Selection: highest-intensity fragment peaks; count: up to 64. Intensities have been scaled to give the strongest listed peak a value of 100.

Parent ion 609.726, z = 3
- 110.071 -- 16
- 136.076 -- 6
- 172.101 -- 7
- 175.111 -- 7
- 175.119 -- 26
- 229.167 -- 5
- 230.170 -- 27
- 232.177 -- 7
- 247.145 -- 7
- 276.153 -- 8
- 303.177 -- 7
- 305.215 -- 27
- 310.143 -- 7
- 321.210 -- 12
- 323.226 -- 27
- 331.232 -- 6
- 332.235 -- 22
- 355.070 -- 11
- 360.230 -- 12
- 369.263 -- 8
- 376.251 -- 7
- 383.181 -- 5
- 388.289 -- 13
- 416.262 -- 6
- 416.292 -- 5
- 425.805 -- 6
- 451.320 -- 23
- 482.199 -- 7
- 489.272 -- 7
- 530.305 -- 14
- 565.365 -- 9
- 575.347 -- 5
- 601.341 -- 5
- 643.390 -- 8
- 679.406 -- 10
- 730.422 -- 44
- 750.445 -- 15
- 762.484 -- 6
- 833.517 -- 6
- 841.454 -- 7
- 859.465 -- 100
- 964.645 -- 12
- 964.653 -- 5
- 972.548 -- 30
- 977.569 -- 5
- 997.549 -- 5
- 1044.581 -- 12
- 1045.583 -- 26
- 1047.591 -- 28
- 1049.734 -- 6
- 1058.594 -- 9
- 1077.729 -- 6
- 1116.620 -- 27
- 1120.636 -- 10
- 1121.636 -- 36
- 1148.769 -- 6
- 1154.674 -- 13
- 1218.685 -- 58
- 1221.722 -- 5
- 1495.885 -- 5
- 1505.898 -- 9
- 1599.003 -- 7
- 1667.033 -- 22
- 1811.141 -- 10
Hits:
* (+304.21)-K(+304.21)LNLANNK(+304.21)	90%
Mods: a TMTpro tag on the N-terminus, a TMTpro tag on K1 and a TMTpro tag on K8; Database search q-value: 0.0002; Species: Mus musculus; Stretches of unproven order: none
What each peak is: 305.215 = tag ion; 369.263 = b1++; 425.805 = b2++; 451.320 = y1; 565.365 = y2; 679.406 = y3; 750.445 = y4; 964.645 = b3; 977.569 = y6; 1049.734 = a4; 1077.729 = b4; 1148.769 = b5

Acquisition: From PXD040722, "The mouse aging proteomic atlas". Taxon: Mus musculus. Tissue pulverised in liquid nitrogen; whole-tissue lysate in Laemmli buffer or low-soluble fraction after SDS/water washes; S-Trap trypsin digestion, TMT16plex labelling, high-pH RP fractionation; nano-LC C18 on Orbitrap Fusion Lumos, positive DDA. Proteins were digested with trypsin. The measurements were made on Orbitrap Fusion Lumos.